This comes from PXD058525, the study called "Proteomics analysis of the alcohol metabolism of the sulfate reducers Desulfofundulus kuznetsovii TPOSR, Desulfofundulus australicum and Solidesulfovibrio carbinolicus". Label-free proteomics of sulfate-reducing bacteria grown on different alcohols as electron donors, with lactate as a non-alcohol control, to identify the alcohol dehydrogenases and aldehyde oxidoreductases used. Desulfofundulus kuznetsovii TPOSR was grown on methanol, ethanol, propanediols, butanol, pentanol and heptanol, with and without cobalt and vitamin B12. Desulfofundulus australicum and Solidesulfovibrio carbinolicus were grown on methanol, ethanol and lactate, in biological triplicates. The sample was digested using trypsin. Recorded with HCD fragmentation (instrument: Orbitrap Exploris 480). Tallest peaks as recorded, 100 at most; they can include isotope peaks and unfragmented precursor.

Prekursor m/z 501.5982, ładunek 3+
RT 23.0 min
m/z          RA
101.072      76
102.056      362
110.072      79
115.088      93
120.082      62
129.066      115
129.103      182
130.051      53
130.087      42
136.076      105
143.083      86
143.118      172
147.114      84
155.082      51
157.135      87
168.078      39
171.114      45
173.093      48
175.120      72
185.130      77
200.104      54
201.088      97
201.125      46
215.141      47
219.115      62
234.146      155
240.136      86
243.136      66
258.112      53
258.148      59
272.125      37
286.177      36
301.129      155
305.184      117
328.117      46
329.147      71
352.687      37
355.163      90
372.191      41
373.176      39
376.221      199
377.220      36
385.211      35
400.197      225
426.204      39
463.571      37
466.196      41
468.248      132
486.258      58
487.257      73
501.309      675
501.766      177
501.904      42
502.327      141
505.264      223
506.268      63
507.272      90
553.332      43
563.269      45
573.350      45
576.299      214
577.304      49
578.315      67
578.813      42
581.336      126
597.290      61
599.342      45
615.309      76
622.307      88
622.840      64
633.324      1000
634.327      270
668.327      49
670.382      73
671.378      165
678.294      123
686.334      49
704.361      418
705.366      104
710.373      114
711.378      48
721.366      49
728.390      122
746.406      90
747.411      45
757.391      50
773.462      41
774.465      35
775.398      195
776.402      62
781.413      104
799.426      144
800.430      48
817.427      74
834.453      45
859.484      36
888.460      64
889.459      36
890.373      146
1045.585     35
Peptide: EKDLLEAAGAEAASK
ID confidence: very strong, 99%
Other contenders: none
Monoisotopic mass: 1501.7624 Da
Intensity explained: 58%
Backbone bonds with an ion: 13 of 14
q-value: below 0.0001
Labelled peaks:
633.324: y7
704.361: y8
102.056: a1
634.327: y7 M+1
505.264: y5
576.299: y6
376.221: y4
775.398: y9
129.103: y1-H2O
234.146: y2
799.426: b7
468.248: b4-H2O
581.336: b5-H2O
728.390: b6
305.184: y3
129.066: int(AG)
710.373: b6-H2O
781.413: b7-H2O
705.366: y8 M+1
201.088: int(EA)
115.088: int(AA-CO)
355.163: b3-H2O
240.136: b2-H2O
143.083: int(AA)
147.114: y1
615.309: y7-H2O
101.072: int(AG-CO)
487.257: y5-H2O
329.147: int(EAAG)
243.136: int(LE)
506.268: y5 M+1
776.402: y9 M+1
258.148: b2
486.258: b4
200.104: int(AAG)
258.112: int(GAE)
757.391: y9-H2O
577.304: y6 M+1
800.430: b7 M+1
711.378: b6-H2O M+1
173.093: int(EA-CO)
215.141: int(LE-CO)
599.342: b5
130.087: y1-NH3
373.176: b3
272.125: int(EAA)
352.687: y8 2+
385.211: int(LEAA)